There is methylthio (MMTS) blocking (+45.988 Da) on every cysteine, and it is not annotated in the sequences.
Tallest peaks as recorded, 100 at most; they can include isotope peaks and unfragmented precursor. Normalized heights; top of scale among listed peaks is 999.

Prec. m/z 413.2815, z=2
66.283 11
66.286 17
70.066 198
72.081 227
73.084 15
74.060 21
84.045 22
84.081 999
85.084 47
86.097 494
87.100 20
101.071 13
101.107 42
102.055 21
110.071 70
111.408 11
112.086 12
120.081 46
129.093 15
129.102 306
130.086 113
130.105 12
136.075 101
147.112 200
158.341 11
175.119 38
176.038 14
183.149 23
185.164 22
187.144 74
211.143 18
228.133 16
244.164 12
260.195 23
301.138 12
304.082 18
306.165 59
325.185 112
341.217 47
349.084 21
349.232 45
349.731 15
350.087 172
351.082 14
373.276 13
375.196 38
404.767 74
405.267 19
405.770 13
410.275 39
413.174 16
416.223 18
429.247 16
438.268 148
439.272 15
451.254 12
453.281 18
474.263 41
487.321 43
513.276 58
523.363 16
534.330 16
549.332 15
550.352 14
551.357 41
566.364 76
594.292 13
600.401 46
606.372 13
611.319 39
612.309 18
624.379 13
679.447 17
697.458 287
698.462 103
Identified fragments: 147.11 [y1 +K]; 260.20 [y2 +L]; 373.28 [y3 +L]; 487.32 [y4 +N]; 244.16 [y4^2]; 600.40 [y5 +L]; 697.46 [y6 +P]; 349.23 [y6^2]; 453.28 [b4]; 566.36 [b5 +L]; 679.45 [b6 +L]; 129.10 [y1-18]; 130.09 [y1-17]; 549.33 [b5-17]; 101.11 [a1]; 404.77 [prec-17^2]; 325.19 [internal-PLN]; 341.22 [internal-LNL]; 438.27 [internal-PLNL]; 551.36 [internal-PLNLL]; 70.07 [immonium P]; 84.08 [immonium K-17]; 86.10 [immonium L/I]; 85.08 [immonium K-17 isotope]; 87.10 [immonium L/I isotope]; 130.11 [y1-18 isotope]; 349.73 [y6^2 isotope]; 405.27 [prec-17^2 isotope]; 405.77 [prec-17^2 2nd isotope]; 439.27 [internal-PLNL isotope]; 698.46 [y6 isotope]
Possible identities: {"KPLNLLK": 0.99}
Mods: none | Chemical formula: C39H72N10O9 | Theoretical neutral mass: 824.5484 Da | Mass error: +0.1 ppm | Matched intensity: 71% | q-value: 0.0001 | Species: Saccharomyces cerevisiae | Measured neutral mass: 824.548 Da | Stretches of unproven order: none

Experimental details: The specimen is from Saccharomyces cerevisiae. The digestion used trypsin. The peptides were measured on Q Exactive.